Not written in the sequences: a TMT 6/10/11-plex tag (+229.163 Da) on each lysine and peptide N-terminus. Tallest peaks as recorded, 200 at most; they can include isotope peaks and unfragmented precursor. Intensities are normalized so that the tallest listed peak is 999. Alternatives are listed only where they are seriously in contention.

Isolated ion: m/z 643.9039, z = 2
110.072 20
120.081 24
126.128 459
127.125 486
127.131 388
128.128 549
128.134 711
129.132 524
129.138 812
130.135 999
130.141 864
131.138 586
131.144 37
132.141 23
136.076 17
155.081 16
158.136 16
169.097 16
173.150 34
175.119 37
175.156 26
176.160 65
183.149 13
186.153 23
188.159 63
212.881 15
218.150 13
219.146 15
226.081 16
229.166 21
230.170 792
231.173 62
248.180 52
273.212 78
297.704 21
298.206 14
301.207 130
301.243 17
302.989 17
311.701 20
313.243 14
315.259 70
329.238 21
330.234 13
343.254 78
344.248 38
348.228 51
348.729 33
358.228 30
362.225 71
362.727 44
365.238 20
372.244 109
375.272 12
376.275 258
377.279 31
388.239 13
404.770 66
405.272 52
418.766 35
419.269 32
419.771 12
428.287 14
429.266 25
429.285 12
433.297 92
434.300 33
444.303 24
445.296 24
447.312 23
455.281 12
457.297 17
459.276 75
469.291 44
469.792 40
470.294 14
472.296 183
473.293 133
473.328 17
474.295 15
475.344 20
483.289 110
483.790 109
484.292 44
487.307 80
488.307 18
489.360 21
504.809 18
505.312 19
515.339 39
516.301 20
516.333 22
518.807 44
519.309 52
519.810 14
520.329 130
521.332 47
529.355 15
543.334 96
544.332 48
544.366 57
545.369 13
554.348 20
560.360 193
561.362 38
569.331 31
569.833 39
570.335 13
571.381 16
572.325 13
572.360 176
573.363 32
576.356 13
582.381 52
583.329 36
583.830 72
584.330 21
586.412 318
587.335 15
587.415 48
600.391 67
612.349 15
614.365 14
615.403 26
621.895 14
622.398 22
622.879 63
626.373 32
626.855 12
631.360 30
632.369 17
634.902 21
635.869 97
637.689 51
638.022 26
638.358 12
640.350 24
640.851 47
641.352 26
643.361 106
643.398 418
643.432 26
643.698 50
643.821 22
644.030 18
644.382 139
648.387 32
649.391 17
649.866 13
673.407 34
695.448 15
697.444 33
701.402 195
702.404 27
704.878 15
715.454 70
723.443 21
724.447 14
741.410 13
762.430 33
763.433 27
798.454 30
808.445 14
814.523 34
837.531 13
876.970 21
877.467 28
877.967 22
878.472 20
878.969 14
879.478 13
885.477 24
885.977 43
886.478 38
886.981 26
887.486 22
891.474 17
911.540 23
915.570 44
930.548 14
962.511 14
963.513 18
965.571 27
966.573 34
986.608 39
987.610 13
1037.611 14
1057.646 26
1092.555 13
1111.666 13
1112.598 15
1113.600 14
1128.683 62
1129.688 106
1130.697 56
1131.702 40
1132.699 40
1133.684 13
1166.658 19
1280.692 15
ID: AATVEPIK [99%]
Chemical formula: C53[13C]8H105N11[15N]2O16
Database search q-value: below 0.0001
Protein: BCL2 like 13 (BCL2L13, F6QLG3)
Species: Equus caballus
Stretches of unproven order: none
Marked peaks: 126.128 (tag reporter), 127.125 (tag reporter), 127.131 (tag reporter), 128.128 (tag reporter), 128.134 (tag reporter), 129.132 (tag reporter), 129.138 (tag reporter), 130.135 (tag reporter), 130.141 (tag reporter), 131.138 (tag reporter), 131.144 (tag reporter), 132.141 (tag reporter isotope), 230.170 (intact tag), 231.173 (intact tag isotope), 273.212 (a1), 301.207 (b1), 344.248 (a2), 358.228 (y4(2+)), 372.244 (b2), 376.275 (y1), 377.279 (y1 isotope), 445.296 (a3), 455.281 (b3-18), 473.293 (b3), 474.295 (b3 isotope), 489.360 (y2), 544.366 (a4), 545.369 (a4 isotope), 554.348 (b4-18), 572.360 (b4), 573.363 (b4 isotope), 586.412 (y3), 587.415 (y3 isotope), 634.902 (prec-18(2+)), 673.407 (a5), 697.444 (y4-18), 701.402 (b5), 702.404 (b5 isotope), 715.454 (y4), 798.454 (b6), 814.523 (y5), 911.540 (b7), 915.570 (y6), 986.608 (y7), 987.610 (y7 isotope)

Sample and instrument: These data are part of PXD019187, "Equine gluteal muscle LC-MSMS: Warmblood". Material from Equus caballus was analysed. Experimental condition: strain: Warmblood; material: gluteus medius muscle; mixed groups: myofibrillar myopathy and control horses in one TMT10 set; extract: RIPA buffer protein extract, tryptic peptides. Digest: trypsin. Measurements were performed with Q Exactive HF as the instrument.